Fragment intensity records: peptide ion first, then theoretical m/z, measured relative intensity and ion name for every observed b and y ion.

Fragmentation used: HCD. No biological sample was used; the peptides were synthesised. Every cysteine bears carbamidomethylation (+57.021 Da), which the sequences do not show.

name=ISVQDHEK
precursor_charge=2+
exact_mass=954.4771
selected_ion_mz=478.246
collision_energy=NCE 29
#mass	I	Ion
147.1128	43.9	y1
201.1234	39.5	b2
378.1878	19.7	y6 2+
413.2143	21.3	y3
421.7038	26.0	y7 2+
528.2413	14.2	y4
656.2998	32.5	y5
680.3362	3.9	b6
755.3682	58.3	y6
842.4003	100.0	y7

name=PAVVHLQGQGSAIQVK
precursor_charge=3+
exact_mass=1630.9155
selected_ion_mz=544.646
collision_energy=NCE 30
#mass	I	Ion
147.1128	51.0	y1
169.0972	61.7	b2
244.1656	6.9	y4 2+
246.1812	24.5	y2
252.6501	23.3	b5 2+
268.1656	18.8	b3
309.1921	14.9	b6 2+
367.2340	10.8	b4
373.2214	49.9	b7 2+
374.2398	19.2	y3
401.7321	17.3	b8 2+
465.7614	25.0	b9 2+
487.3239	13.9	y4
504.2929	44.5	b5
537.7881	15.1	b11 2+
558.3610	18.4	y5
573.3067	26.4	b12 2+
617.3770	26.7	b6
633.3517	25.2	y12 2+
645.3930	14.8	y6
682.8859	15.9	y13 2+
693.8781	10.7	b14 2+
702.4145	68.7	y7
732.4201	60.5	y14 2+
767.9387	100.0	y15 2+
830.4730	10.3	y8
887.4945	58.1	y9
1015.5531	20.6	y10
1128.6372	12.8	y11

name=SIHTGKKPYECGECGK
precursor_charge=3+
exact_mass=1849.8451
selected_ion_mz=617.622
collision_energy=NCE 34
#mass	I	Ion
147.1128	25.2	y1
201.1234	13.0	b2
204.1343	37.8	y2
338.1823	63.9	b3
364.1649	59.1	y3
439.2299	11.5	b4
550.2128	48.2	y9 2+
550.2290	48.2	y5
614.2603	20.8	y10 2+
706.8185	32.8	y12 2+
710.2596	51.9	y6
757.3423	87.6	y13 2+
825.8718	55.2	y14 2+
839.3022	41.9	y7
1002.3655	15.7	y8
1099.4183	100.0	y9
1227.5133	11.8	y10

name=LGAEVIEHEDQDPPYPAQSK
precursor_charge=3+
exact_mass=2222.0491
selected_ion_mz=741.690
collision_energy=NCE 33
#mass	I	Ion
147.1128	5.1	y1
171.1128	38.4	b2
234.1448	10.4	y2
242.1499	18.3	b3
265.6503	1.3	y5 2+
347.1819	1.2	y6 2+
362.2034	7.6	y3
371.1925	12.2	b4
395.7083	10.7	y7 2+
433.2405	6.4	y4
444.2347	77.4	y8 2+
470.2609	10.0	b5
530.2933	100.0	y5
547.2617	1.4	b10 2+
583.3450	1.6	b6
668.8044	4.8	b12 2+
693.3566	13.2	y6
712.3876	1.4	b7
756.3417	5.4	y13 2+
790.4094	42.3	y7
820.8630	1.8	y14 2+
877.4050	3.1	y15 2+
887.4622	85.2	y8
926.9392	2.3	y16 2+
978.4891	3.0	b9
991.4605	1.5	y17 2+
1002.4891	2.4	y9
1026.9791	1.4	y18 2+
1055.4899	5.8	y19 2+
1093.5160	4.6	b10
1221.5746	2.6	b11
1245.5746	1.6	y11
1336.6016	19.8	b12
1374.6172	1.4	y12
1511.6761	1.1	y13